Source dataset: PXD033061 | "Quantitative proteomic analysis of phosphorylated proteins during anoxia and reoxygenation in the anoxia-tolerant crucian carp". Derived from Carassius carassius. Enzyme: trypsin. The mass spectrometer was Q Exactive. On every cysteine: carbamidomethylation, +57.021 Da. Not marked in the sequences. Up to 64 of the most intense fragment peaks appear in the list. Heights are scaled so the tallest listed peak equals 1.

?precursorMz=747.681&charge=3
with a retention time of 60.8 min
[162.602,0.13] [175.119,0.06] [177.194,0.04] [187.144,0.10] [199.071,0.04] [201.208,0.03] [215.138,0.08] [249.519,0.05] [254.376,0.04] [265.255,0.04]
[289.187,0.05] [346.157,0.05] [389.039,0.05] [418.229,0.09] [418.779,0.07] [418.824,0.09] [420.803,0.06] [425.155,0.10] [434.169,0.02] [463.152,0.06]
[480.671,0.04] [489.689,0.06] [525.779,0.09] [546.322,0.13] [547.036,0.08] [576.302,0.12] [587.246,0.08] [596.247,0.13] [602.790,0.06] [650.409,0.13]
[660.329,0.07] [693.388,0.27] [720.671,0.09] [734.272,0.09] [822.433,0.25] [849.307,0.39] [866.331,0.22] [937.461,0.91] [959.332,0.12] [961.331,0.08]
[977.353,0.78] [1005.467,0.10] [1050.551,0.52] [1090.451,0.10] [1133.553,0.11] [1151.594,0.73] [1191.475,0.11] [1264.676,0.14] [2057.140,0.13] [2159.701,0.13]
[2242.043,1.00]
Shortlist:
1. M[Oxidation]DKNNDDQITLDEFKEAAK [99%]
Mods: oxidation on M1; Intensity explained: 64%; Residues the ladder does not order: M1-D2, K3-D6, A17-K19
Peak labels: 187.144: internal IT-CO; 199.071: b2-CH4SO; 215.138: internal IT; 289.187: y3; 418.229: y4; 425.155: b7²⁺; 480.671: b8-NH3²⁺; 525.779: y9²⁺; 546.322: y5; 576.302: y10²⁺; 587.246: b10-H2O²⁺; 596.247: b10²⁺; 660.329: y17³⁺; 693.388: y6; 734.272: b6; 822.433: y7; 849.307: b7; 937.461: y8; 977.353: b8; 1050.551: y9; 1090.451: b9; 1151.594: y10; 1191.475: b10; 1264.676: y11